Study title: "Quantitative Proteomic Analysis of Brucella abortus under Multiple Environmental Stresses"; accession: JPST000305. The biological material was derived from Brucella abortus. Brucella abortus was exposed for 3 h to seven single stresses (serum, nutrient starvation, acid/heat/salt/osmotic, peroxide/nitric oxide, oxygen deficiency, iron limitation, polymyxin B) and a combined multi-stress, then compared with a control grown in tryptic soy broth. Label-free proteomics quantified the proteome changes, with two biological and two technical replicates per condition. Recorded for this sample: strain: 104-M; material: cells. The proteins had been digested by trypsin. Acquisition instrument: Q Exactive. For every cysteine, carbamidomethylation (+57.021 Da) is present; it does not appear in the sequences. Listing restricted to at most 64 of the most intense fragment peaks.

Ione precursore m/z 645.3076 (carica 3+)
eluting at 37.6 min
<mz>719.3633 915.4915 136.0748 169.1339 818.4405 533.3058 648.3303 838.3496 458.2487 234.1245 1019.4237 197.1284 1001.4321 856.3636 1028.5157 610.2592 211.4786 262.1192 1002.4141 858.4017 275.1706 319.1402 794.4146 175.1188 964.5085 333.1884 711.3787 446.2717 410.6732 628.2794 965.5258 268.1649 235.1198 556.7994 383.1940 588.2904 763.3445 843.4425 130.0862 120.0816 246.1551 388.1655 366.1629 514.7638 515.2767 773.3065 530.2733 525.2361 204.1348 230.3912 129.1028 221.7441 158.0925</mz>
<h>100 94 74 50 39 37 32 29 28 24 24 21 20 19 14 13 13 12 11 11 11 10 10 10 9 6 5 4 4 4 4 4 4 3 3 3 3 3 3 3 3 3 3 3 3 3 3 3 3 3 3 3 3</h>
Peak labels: y1 +R = 175.1188 | y2 +A = 246.1551 | y3 +S = 333.1884 | y4 +L = 446.2717 | y5 +S = 533.3058 | y6 +D = 648.3303 | y7 +A = 719.3633 | y8 +V = 818.4405 | y9 +P = 915.4915 | y9²⁺ = 458.2487 | b3 +MPH = 366.1629 | b9 = 856.3636 | b10 +Y = 1019.4237 | y1-NH3 = 158.0925 | b9-H2O = 838.3496 | internal-PV-CO = 169.1339 | internal-PV = 197.1284 | internal-PH = 235.1198 | internal-PVA = 268.1649 | internal-PVAD = 383.1940 | Y immonium = 136.0748
Interpretation: MPHSASTGSYPVADSLSAR - 99%
Elemental formula: C81H128N24O29S
Calculated mass: 1932.9000 Da
Precursor mass error: +0.5 ppm
Intensity explained: 72%
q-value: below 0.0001
Source protein: GDP-perosamine synthase (BruAb1_0544, Q57EK4)
Taxon: Brucella abortus
Neutral mass: 1932.901 Da